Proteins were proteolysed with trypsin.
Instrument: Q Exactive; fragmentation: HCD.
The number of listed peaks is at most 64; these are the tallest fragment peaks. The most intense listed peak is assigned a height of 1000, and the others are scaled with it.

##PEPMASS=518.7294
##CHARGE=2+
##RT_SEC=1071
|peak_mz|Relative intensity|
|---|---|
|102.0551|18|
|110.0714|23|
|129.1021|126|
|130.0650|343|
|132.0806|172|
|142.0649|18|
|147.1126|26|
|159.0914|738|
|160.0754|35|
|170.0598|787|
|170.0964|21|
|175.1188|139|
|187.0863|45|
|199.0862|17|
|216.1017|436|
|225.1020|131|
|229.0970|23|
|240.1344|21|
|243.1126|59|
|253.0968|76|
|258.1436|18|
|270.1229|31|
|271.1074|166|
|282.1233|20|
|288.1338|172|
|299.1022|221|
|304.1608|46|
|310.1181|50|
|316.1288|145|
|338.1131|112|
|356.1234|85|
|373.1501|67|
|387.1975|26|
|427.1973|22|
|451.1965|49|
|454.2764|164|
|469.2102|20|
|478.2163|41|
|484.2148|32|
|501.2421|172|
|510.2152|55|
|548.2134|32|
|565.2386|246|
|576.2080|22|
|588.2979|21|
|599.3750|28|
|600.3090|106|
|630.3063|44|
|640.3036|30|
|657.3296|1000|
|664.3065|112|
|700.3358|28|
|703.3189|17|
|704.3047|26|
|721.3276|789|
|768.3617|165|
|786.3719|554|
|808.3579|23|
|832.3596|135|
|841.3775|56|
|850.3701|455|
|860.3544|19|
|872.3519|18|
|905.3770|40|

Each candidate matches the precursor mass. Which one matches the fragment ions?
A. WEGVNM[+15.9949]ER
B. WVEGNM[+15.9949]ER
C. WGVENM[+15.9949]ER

The answer is A.

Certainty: near certain, 99%
Assignments:
Imm-E	102.06
Imm-W	159.09
y1	175.12
a2	288.13
y2	304.16
b2	316.13
b3	373.15
y3-CH4SO	387.20
y3	451.20
y4-CH4SO	501.24
prec-NH3(2+)	510.22
y4-NH3	548.21
y4	565.24
y5-CH4SO	600.31
y6-CH4SO	657.33
y5	664.31
y6-H2O	703.32
y6-NH3	704.30
y6	721.33
y7-CH4SO	786.37
y7-H2O	832.36
y7	850.37